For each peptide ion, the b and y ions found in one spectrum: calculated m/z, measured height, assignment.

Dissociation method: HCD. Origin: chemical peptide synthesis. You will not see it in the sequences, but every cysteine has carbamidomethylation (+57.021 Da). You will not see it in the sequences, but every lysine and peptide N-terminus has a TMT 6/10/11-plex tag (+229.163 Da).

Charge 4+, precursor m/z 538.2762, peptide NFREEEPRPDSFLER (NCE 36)
-----
1. 175.119/43 y1
2. 304.162/5 y2
3. 324.195/5 b3 2+
4. 344.213/7 b1
5. 388.716/4 b4 2+
6. 417.246/8 y3
7. 429.893/15 b8 3+
8. 432.217/4 y7 2+
9. 453.238/21 b5 2+
10. 491.282/7 b2
11. 500.586/41 b10 3+
12. 517.759/69 b6 2+
13. 529.597/5 b11 3+
14. 558.793/100 y9 2+
15. 564.314/6 y4
16. 578.620/12 b12 3+
17. 616.314/8 b13 3+
18. 623.315/8 y10 2+
19. 644.336/3 b8 2+
20. 651.346/30 y5
21. 659.329/17 b14 3+
22. 687.836/7 y11 2+
23. 750.376/3 b10 2+
24. 752.357/7 y12 2+
25. 766.373/5 y6
26. 863.426/22 y7
-----

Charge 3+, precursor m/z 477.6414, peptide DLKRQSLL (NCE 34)
-----
1. 132.102/37 y1
2. 245.186/16 y2
3. 345.197/74 b1
4. 408.273/68 b3 2+
5. 458.281/11 b2
6. 486.324/47 b4 2+
7. 487.321/32 y6 2+
8. 543.863/100 y7 2+
-----

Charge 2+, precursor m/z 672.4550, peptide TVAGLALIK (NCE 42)
-----
1. 331.218/94 b1
2. 376.276/100 y1
3. 430.286/65 b2
4. 489.360/52 y2
5. 501.323/44 b3
6. 558.345/69 b4
7. 602.444/35 y3
8. 671.429/65 b5
9. 673.481/34 y4
10. 742.466/91 b6
11. 786.565/9 y5
12. 843.586/23 y6
13. 855.550/47 b7
14. 914.624/22 y7
15. 968.634/14 b8
16. 1013.692/12 y8
-----

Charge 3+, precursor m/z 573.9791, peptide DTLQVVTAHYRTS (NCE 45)
-----
1. 207.098/2 y2
2. 332.164/13 y5 2+
3. 345.197/24 b1
4. 363.199/7 y3
5. 367.683/2 y6 2+
6. 446.245/85 b2
7. 526.262/25 y4
8. 559.329/82 b3
9. 663.321/16 y5
10. 687.387/100 b4
11. 734.358/13 y6
12. 786.456/17 b5
13. 835.406/26 y7
14. 885.524/2 b6
15. 934.474/11 y8
16. 1033.542/2 y9
-----

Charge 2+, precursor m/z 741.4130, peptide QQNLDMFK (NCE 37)
-----
1. 358.229/64 b1
2. 376.276/71 y1
3. 486.287/32 b2
4. 523.344/37 y2
5. 600.330/48 b3
6. 654.385/87 y3
7. 713.414/20 b4
8. 769.412/35 y4
9. 828.441/100 b5
10. 882.496/16 y5
11. 959.482/25 b6
12. 996.539/17 y6
13. 1106.550/20 b7
14. 1124.597/32 y7
-----

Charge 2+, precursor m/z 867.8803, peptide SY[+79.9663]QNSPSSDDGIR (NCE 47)
-----
1. 175.119/52 y1
2. 288.203/4 y2
3. 317.202/22 b1
4. 345.224/100 y3
5. 460.251/25 y4
6. 560.232/9 b2
7. 575.278/2 y5
8. 662.310/2 y6
9. 688.290/8 b3
10. 749.342/3 y7
11. 802.333/12 b4
12. 846.395/7 y8
13. 889.365/2 b5
14. 933.427/2 y9
-----

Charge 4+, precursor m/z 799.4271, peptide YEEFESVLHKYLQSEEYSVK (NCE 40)
-----
1. 376.276/59 y1
2. 393.234/6 b1
3. 475.344/20 y2
4. 522.276/9 b2
5. 562.376/38 y3
6. 574.315/16 b10 3+
7. 628.670/11 b11 3+
8. 651.319/27 b3
9. 657.031/3 y12 3+
10. 666.364/6 b12 3+
11. 709.051/7 b13 3+
12. 725.440/23 y4
13. 798.387/19 b4
14. 799.774/100 y16 3+
15. 824.090/3 b16 3+
16. 854.482/14 y5
17. 860.969/9 b10 2+
18. 916.514/10 y11 2+
19. 927.430/25 b5
20. 942.501/6 b11 2+
21. 983.525/7 y6
22. 985.043/10 y12 2+
23. 999.043/6 b12 2+
24. 1014.462/36 b6
25. 1070.557/15 y7
26. 1113.530/21 b7
27. 1198.615/8 y8
28. 1226.614/19 b8
-----

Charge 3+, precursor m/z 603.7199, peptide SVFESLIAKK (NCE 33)
-----
1. 317.202/35 b1
2. 367.270/22 y2 2+
3. 376.276/57 y1
4. 402.789/71 y3 2+
5. 416.271/37 b2
6. 459.331/60 y4 2+
7. 515.873/18 y5 2+
8. 559.389/90 y6 2+
9. 563.339/18 b3
10. 623.910/50 y7 2+
11. 692.382/39 b4
12. 697.445/100 y8 2+
13. 717.442/46 b9 2+
14. 733.534/26 y2
15. 746.979/57 y9 2+
16. 779.414/35 b5
17. 804.571/45 y3
18. 892.498/39 b6
19. 917.655/14 y4
20. 1005.582/14 b7
-----

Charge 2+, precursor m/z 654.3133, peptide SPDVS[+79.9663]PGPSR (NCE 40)
-----
1. 175.119/44 y1
2. 317.202/49 b1
3. 359.204/11 y3
4. 416.225/3 y4
5. 513.278/100 y5
6. 529.282/64 b3
7. 628.350/6 b4
8. 949.423/3 b7
-----

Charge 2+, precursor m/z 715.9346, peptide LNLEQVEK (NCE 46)
-----
1. 343.254/66 b1
2. 376.276/34 y1
3. 457.297/100 b2
4. 505.318/23 y2
5. 570.381/26 b3
6. 604.387/12 y3
7. 699.424/42 b4
8. 732.445/4 y4
9. 827.482/19 b5
10. 861.488/3 y5
11. 926.551/2 b6
12. 974.572/1 y6
13. 1055.593/1 b7
14. 1088.615/1 y7
-----

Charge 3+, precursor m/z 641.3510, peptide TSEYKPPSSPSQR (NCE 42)
-----
1. 175.119/49 y1
2. 244.135/2 y4 2+
3. 303.178/6 y2
4. 331.167/1 y6 2+
5. 331.218/21 b1
6. 379.693/3 y7 2+
7. 390.210/2 y3
8. 418.250/14 b2
9. 428.220/5 y8 2+
10. 487.262/21 y4
11. 534.310/70 b5 2+
12. 547.292/48 b3
13. 574.294/12 y5
14. 582.837/8 b6 2+
15. 606.849/7 y9 2+
16. 661.326/8 y6
17. 674.879/12 b8 2+
18. 688.380/7 y10 2+
19. 710.356/25 b4
20. 718.395/10 b9 2+
21. 752.901/2 y11 2+
22. 758.379/31 y7
23. 796.418/12 y12 2+
24. 810.438/4 b11 2+
25. 855.432/100 y8
26. 874.467/10 b12 2+
27. 1067.614/5 b5
28. 1212.690/2 y9
29. 1375.753/1 y10
-----

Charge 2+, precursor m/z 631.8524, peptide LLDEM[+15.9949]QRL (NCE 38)
-----
1. 132.102/3 y1
2. 288.203/6 y2
3. 343.254/35 b1
4. 416.262/10 y3
5. 456.338/19 b2
6. 563.297/3 y4
7. 566.305/10 b7 2+
8. 571.365/100 b3
9. 692.340/13 y5
10. 700.408/42 b4
11. 847.443/6 b5
12. 920.451/6 y7
-----

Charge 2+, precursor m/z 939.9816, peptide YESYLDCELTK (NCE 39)
-----
1. 376.276/100 y1
2. 393.234/72 b1
3. 477.323/72 y2
4. 522.276/99 b2
5. 590.407/50 y3
6. 609.308/71 b3
7. 719.450/17 y4
8. 772.371/56 b4
9. 879.481/54 y5
10. 885.456/27 b5
11. 994.508/23 y6
12. 1000.482/72 b6
13. 1107.592/14 y7
14. 1160.513/11 b7
15. 1270.655/7 y8
16. 1289.556/24 b8
17. 1357.687/10 y9
18. 1402.640/7 b9
19. 1486.730/5 y10
20. 1503.688/2 b10
-----

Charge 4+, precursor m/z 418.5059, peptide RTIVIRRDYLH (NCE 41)
-----
1. 156.077/100 y1
2. 193.639/5 b1 2+
3. 244.163/2 b2 2+
4. 269.161/5 y2
5. 300.705/2 b3 2+
6. 350.239/5 b4 2+
7. 375.591/5 b7 3+
8. 386.271/3 b1
9. 406.781/3 b5 2+
10. 413.933/2 b8 3+
11. 484.832/7 b6 2+
12. 487.319/3 b2
13. 600.403/2 b3
14. 699.471/4 b4
-----